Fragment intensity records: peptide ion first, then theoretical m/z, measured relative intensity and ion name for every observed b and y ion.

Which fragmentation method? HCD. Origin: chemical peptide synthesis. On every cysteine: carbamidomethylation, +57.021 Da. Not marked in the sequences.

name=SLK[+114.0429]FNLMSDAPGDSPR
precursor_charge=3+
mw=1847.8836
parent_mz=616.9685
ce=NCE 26
Product m/z,Abund,Annotation
175.119,2.0,y1
201.123,8.0,b2
272.172,2.0,y2
314.656,60.0,y6++
350.175,6.0,y7++
359.204,11.0,y3
409.232,3.0,b6++
443.261,7.0,b3
451.204,1.0,y9++
474.231,3.0,y4
474.752,3.0,b7++
518.268,2.0,b8++
531.252,13.0,y5
575.782,9.0,b9++
590.330,3.0,b4
611.300,8.0,b10++
628.305,100.0,y6
630.288,2.0,y12++
699.342,12.0,y7
704.373,6.0,b5
814.369,11.0,y8
817.457,26.0,b6
824.891,9.0,y14++
901.401,37.0,y9
948.497,7.0,b7
1032.442,5.0,y10
1150.556,5.0,b9
1221.593,8.0,b10

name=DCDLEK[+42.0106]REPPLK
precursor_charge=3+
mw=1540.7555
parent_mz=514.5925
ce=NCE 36
Product m/z,Abund,Annotation
147.113,52.0,y1
260.197,6.0,y2
276.065,30.0,b2
357.250,20.0,y3
370.227,6.0,y6++
391.092,14.0,b3
454.302,69.0,y4
455.279,40.0,y7++
519.801,40.0,y8++
544.737,2.0,b8++
576.343,75.0,y9++
583.345,5.0,y5
633.856,100.0,y10++
713.872,11.0,y11++
739.446,8.0,y6
909.552,14.0,y7
1038.594,13.0,y8
1088.468,2.0,b8

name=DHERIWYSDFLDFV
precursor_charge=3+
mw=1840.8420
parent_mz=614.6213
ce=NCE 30
Product m/z,Abund,Annotation
118.086,25.0,y1
253.093,11.0,b2
265.155,25.0,y2
382.136,4.0,b3
419.204,4.0,b6++
500.735,9.0,b7++
538.237,3.0,b4
544.251,9.0,b8++
601.765,100.0,b9++
651.321,11.0,b5
675.299,35.0,b10++
731.841,10.0,b11++
789.355,54.0,b12++
837.400,12.0,b6
1000.464,14.0,b7
1087.496,3.0,b8
1202.522,18.0,b9
1349.591,7.0,b10

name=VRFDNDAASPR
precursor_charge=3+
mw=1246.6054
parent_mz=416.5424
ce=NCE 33
Product m/z,Abund,Annotation
136.589,1.0,y2++
175.119,23.0,y1
180.106,1.0,y3++
256.177,11.0,b2
259.640,2.0,b4++
272.172,22.0,y2
316.661,2.0,b5++
359.204,46.0,y3
374.175,5.0,b6++
403.245,3.0,b3
430.241,100.0,y4
501.278,22.0,y5
518.272,27.0,b4
616.305,5.0,y6
632.315,23.0,b5
747.342,73.0,b6
818.379,6.0,b7

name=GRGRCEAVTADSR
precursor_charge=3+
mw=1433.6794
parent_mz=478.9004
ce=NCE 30
Product m/z,Abund,Annotation
175.119,2.0,y1
214.130,1.0,b2
262.151,64.0,y2
358.666,4.0,b6++
377.178,1.0,y3
394.185,2.0,b7++
443.719,1.0,b8++
448.215,2.0,y4
529.762,2.0,b10++
549.263,7.0,y5
587.283,100.0,b5
611.286,2.0,y11++
630.791,1.0,b12++
648.331,2.0,y6
719.368,2.0,y7

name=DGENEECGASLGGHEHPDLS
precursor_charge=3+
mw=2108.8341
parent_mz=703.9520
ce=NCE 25
Product m/z,Abund,Annotation
106.050,8.0,y1
110.071,4.0,Imm-H
173.056,28.0,b2
219.134,11.0,y2
302.098,49.0,b3
416.141,19.0,b4
431.214,38.0,y4
474.712,8.0,y9++
531.254,9.0,y10++
545.184,24.0,b5
574.770,24.0,y11++
610.289,11.0,y12++
638.799,54.0,y13++
718.815,95.0,y14++
783.336,100.0,y15++
840.321,11.0,b16++
847.857,50.0,y16++
904.879,100.0,y17++
948.417,27.0,y9
969.400,8.0,y18++
1002.903,18.0,b19++
1061.501,6.0,y10
1148.533,10.0,y11

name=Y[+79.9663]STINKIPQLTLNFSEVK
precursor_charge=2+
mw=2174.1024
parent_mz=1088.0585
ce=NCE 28
Product m/z,Abund,Annotation
147.113,2.0,y1
246.181,4.0,y2
375.224,2.0,y3
462.256,3.0,y4
545.201,6.0,b4
609.324,3.0,y5
659.244,3.0,b5
723.367,7.0,y6
787.339,11.0,b6
815.962,4.0,y14++
857.434,3.0,b14++
900.423,41.0,b7
937.499,10.0,y8
1050.583,3.0,y9
1275.694,100.0,y11
1388.778,12.0,y12
1516.873,2.0,y13
1630.916,7.0,y14

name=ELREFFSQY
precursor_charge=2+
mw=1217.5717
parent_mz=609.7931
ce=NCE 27
Product m/z,Abund,Annotation
182.081,87.0,y1
243.134,5.0,b2
310.140,14.0,y2
397.172,10.0,y3
399.235,9.0,b3
411.711,9.0,b6++
455.227,7.0,b7++
519.256,7.0,b8++
528.278,6.0,b4
675.346,38.0,b5
822.414,100.0,b6
909.446,59.0,b7
976.452,5.0,y7
1037.505,78.0,b8

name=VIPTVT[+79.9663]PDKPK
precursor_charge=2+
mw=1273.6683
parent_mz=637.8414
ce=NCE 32
Product m/z,Abund,Annotation
147.113,6.0,y1
213.160,14.0,b2
244.166,18.0,y2
372.261,10.0,y3
531.765,100.0,y9++
584.340,29.0,y5
588.307,5.0,y10++
765.354,4.0,y6
864.423,7.0,y7
1031.517,2.0,b9
1062.523,35.0,y9

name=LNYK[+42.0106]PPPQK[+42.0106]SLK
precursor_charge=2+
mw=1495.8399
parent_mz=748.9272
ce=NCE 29
Product m/z,Abund,Annotation
228.134,16.0,b2
391.198,10.0,b3
420.253,2.0,y7++
468.779,12.0,y8++
553.832,4.0,y9++
561.303,7.0,b4
742.446,7.0,y6
839.499,15.0,y7
936.551,100.0,y8
1106.657,4.0,y9
1269.720,1.0,y10

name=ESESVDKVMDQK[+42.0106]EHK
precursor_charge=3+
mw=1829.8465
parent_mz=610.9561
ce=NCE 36
Product m/z,Abund,Annotation
147.113,10.0,y1
217.082,30.0,b2
284.172,36.0,y2
413.214,8.0,y3
583.320,28.0,y4
592.808,33.0,y9++
650.322,42.0,y10++
699.856,10.0,y11++
711.378,27.0,y5
743.372,32.0,y12++
807.893,7.0,y13++
826.405,46.0,y6
851.409,18.0,y14++
957.446,100.0,y7
1056.514,52.0,y8
1299.636,9.0,y10

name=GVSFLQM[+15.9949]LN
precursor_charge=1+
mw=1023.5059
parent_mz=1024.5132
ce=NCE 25
Product m/z,Abund,Annotation
133.061,2.0,y1
246.145,7.0,y2
391.198,7.0,b4
393.180,23.0,y3
504.282,22.0,b5
521.239,60.0,y4
632.340,35.0,b6
634.323,32.0,y5
779.376,77.0,b7
781.391,22.0,y6
868.423,31.0,y7
892.460,100.0,b8